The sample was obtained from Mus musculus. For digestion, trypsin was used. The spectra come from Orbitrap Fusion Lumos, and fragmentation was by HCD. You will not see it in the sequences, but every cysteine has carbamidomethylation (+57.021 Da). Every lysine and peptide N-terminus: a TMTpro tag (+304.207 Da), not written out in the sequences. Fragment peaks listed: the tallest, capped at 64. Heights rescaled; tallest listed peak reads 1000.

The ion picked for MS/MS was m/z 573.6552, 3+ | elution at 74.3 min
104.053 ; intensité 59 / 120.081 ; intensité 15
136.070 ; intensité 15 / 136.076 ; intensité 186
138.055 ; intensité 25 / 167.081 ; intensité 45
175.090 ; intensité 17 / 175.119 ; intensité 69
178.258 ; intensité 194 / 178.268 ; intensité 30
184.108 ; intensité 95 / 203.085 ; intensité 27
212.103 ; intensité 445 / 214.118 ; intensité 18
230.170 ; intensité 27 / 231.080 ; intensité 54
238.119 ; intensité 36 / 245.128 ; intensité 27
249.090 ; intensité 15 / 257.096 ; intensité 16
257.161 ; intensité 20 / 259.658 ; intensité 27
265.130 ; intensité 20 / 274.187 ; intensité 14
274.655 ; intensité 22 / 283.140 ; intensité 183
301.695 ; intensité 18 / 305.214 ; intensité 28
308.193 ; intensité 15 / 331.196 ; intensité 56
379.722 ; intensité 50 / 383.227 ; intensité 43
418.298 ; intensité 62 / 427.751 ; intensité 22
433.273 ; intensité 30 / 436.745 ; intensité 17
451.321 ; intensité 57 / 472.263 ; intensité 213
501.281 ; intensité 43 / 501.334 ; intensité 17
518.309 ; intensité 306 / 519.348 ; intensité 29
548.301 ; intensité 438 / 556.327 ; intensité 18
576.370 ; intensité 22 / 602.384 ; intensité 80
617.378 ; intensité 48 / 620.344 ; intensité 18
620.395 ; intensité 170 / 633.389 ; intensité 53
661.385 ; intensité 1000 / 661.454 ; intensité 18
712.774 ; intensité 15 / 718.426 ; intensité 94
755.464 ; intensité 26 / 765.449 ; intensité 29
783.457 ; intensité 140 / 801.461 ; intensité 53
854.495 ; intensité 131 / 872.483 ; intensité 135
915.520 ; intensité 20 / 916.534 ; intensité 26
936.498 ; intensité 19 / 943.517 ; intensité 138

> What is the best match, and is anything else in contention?
- LTTYAM[Oxidation]TVPFVR 99%

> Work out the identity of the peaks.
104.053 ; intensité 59 immonium M / 120.081 ; intensité 15 immonium F
136.070 ; intensité 15 ? / 136.076 ; intensité 186 immonium Y
138.055 ; intensité 25 ? / 167.081 ; intensité 45 ?
175.090 ; intensité 17 ? / 175.119 ; intensité 69 y1
178.258 ; intensité 194 ? / 178.268 ; intensité 30 ?
184.108 ; intensité 95 ? / 203.085 ; intensité 27 ?
212.103 ; intensité 445 ? / 214.118 ; intensité 18 ?
230.170 ; intensité 27 ? / 231.080 ; intensité 54 ?
238.119 ; intensité 36 ? / 245.128 ; intensité 27 ?
249.090 ; intensité 15 ? / 257.096 ; intensité 16 ?
257.161 ; intensité 20 y2-NH3 / 259.658 ; intensité 27 y4²⁺
265.130 ; intensité 20 ? / 274.187 ; intensité 14 y2
274.655 ; intensité 22 ? / 283.140 ; intensité 183 ?
301.695 ; intensité 18 ? / 305.214 ; intensité 28 whole tag
308.193 ; intensité 15 ? / 331.196 ; intensité 56 ?
379.722 ; intensité 50 ? / 383.227 ; intensité 43 ?
418.298 ; intensité 62 b1 / 427.751 ; intensité 22 ?
433.273 ; intensité 30 ? / 436.745 ; intensité 17 ?
451.321 ; intensité 57 ? / 472.263 ; intensité 213 ?
501.281 ; intensité 43 y4-NH3 / 501.334 ; intensité 17 b2-H2O
518.309 ; intensité 306 y4 / 519.348 ; intensité 29 b2
548.301 ; intensité 438 ? / 556.327 ; intensité 18 ?
576.370 ; intensité 22 ? / 602.384 ; intensité 80 b3-H2O
617.378 ; intensité 48 y5 / 620.344 ; intensité 18 ?
620.395 ; intensité 170 b3 / 633.389 ; intensité 53 ?
661.385 ; intensité 1000 ? / 661.454 ; intensité 18 ?
712.774 ; intensité 15 ? / 718.426 ; intensité 94 y6
755.464 ; intensité 26 a4 / 765.449 ; intensité 29 b4-H2O
783.457 ; intensité 140 b4 / 801.461 ; intensité 53 y7-CH4SO
854.495 ; intensité 131 b5 / 872.483 ; intensité 135 ?
915.520 ; intensité 20 ? / 916.534 ; intensité 26 ?
936.498 ; intensité 19 y8 / 943.517 ; intensité 138 ?

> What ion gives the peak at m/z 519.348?
m/z 519.348: b2, the first 2 residues (LT), charge 1+.

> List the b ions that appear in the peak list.
b1, b2, b3, b4 and b5.

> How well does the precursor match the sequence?
The computed m/z is 573.6539; the error is therefore +2.3 ppm.